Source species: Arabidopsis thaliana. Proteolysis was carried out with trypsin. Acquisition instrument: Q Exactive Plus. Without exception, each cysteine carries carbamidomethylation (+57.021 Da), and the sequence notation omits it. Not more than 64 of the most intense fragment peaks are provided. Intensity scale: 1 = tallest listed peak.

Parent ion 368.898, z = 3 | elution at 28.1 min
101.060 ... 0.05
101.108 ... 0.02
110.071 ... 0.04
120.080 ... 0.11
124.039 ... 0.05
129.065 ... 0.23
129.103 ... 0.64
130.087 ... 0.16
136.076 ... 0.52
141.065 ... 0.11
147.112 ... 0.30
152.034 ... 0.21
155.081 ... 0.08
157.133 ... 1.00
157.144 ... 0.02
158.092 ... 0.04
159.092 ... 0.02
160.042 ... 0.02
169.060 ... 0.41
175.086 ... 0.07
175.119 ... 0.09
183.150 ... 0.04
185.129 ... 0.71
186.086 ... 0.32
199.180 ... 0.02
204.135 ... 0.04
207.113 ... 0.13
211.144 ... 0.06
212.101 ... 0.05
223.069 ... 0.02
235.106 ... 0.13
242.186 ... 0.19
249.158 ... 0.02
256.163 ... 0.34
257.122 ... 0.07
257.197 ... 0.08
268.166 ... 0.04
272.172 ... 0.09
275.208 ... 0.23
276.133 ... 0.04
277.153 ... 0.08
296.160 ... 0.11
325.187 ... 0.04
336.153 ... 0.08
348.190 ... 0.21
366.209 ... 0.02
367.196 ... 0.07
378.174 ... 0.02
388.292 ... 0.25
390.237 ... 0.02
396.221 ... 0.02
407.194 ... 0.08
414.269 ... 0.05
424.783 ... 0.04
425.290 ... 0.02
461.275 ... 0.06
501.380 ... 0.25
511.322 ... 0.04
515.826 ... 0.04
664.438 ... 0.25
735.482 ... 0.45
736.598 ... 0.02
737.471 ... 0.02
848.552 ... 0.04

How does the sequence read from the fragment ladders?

Converting the precursor at m/z 368.898 (3+) to neutral mass gives 1103.672 Da.

In the y series, reading runs from the C-terminus and begins at water plus a proton (19.018):
y1 147.112: +128.094 = K
y2 275.208: +128.096 = K
y3 388.292: +113.084 = L/I
y4 501.380: +113.088 = L/I
y5 664.438: +163.058 = Y
y6 735.482: +71.044 = A
y7 848.552: +113.070 = L/I
The last y ion falls 256.13 short of MH+, which corresponds to a mass that would fit Q + Q

b series, read from the N-terminus, starting from a proton (1.007):
b2 186.086: +185.079 = a mass that would fit A + N, or G + Q
b3 257.122: +71.036 = A

The steps fix [185.079 Da]ALAYLLKK, where a mass stands for residues that they leave open. I and L are not distinguished.

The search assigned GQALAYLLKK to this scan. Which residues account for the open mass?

185.079 Da is GQ, whose residues add up to 185.080.
Calculated mass 1103.670 Da; observed 1103.672 Da.

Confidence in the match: 99%
Fragment ions: 101.108 is immonium K, 129.103 is y1-H2O, 130.087 is y1-NH3, 136.076 is immonium Y, 147.112 is y1, 158.092 is a2, 169.060 is b2-NH3, 186.086 is b2, 256.163 is ALA internal, 257.122 is b3, 257.197 is y2-H2O, 275.208 is y2, 348.190 is LAY internal, 388.292 is y3, 390.237 is YLL internal, 424.783 is y7++, 461.275 is LAYL internal, 501.380 is y4, 515.826 is y9-NH3++, 664.438 is y5, 735.482 is y6, 848.552 is y7